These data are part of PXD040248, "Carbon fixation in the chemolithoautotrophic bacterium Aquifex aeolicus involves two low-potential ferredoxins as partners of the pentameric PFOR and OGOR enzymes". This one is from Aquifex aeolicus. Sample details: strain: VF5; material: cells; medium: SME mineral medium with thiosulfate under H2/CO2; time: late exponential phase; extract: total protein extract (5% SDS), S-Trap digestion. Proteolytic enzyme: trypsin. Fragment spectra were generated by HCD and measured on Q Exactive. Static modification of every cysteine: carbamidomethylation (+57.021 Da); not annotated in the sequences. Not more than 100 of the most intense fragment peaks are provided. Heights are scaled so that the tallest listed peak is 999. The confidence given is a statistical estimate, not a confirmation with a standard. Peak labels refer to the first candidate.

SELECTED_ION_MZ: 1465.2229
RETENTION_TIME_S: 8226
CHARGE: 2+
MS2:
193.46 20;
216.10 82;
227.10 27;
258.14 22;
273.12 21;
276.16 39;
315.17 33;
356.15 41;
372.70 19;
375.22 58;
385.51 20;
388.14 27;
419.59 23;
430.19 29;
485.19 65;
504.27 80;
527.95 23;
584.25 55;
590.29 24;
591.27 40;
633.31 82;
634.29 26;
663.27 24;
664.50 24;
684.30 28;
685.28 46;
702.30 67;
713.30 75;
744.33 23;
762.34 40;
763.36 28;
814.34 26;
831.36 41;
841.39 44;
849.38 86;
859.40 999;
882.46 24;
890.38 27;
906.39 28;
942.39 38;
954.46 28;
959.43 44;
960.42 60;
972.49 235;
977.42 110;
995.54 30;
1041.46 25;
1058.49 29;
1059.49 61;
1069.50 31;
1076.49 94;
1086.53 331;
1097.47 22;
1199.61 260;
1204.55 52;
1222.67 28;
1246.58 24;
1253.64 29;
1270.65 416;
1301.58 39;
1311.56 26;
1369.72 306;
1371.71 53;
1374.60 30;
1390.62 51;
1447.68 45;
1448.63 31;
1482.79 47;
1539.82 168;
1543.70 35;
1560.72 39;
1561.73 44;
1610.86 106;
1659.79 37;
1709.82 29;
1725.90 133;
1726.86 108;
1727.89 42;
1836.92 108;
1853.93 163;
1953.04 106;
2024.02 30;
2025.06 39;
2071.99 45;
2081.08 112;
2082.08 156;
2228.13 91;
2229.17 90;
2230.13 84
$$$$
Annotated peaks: 216.10 -> b2 | 227.10 -> PE internal | 258.14 -> y2-H2O | 273.12 -> SGQ internal | 276.16 -> y2 | 315.17 -> b3 | 375.22 -> y3 | 388.14 -> DSGQ internal | 430.19 -> b4 | 485.19 -> PEEE internal | 504.27 -> y4 | 584.25 -> PEEEV internal | 633.31 -> y5 | 684.30 -> b7-H2O | 685.28 -> b7-NH3 | 702.30 -> b7 | 713.30 -> PEEEVE internal | 744.33 -> y6-H2O | 762.34 -> y6 | 831.36 -> b8-H2O | 841.39 -> y7-H2O | 849.38 -> b8 | 859.40 -> y7 | 906.39 -> b9 | 954.46 -> y8-H2O | 959.43 -> b10-H2O | 960.42 -> b10-NH3 | 972.49 -> y8 | 977.42 -> b10 | 1058.49 -> b11-H2O | 1059.49 -> b11-NH3 | 1069.50 -> y9-NH3 | 1076.49 -> b11 | 1086.53 -> y9 | 1199.61 -> y10 | 1204.55 -> b12 | 1253.64 -> y11-NH3 | 1270.65 -> y11 | 1301.58 -> b13-H2O | 1369.72 -> y12 | 1390.62 -> b14 | 1482.79 -> y13 | 1539.82 -> y14 | 1543.70 -> b16-NH3 | 1560.72 -> b16 | 1561.73 -> b16 M+1 | 1610.86 -> y15 | 1659.79 -> b17 | 1725.90 -> y16 | 1836.92 -> y17-NH3 | 1853.93 -> y17 | 1953.04 -> y18 | 2024.02 -> y19 | 2081.08 -> y20 | 2082.08 -> y20 M+1 | 2228.13 -> y21
Proposed peptides:
  TNVDSGQFGAVQDAGIVALNLPEEEVEK [0.99]
Modified residues: none
Elemental formula: C126H201N33O47
Calculated monoisotopic mass: 2928.4353 Da
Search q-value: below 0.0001
Protein match: LL-diaminopimelate aminotransferase (dapL, O66630)
Measured neutral mass: 2928.431 Da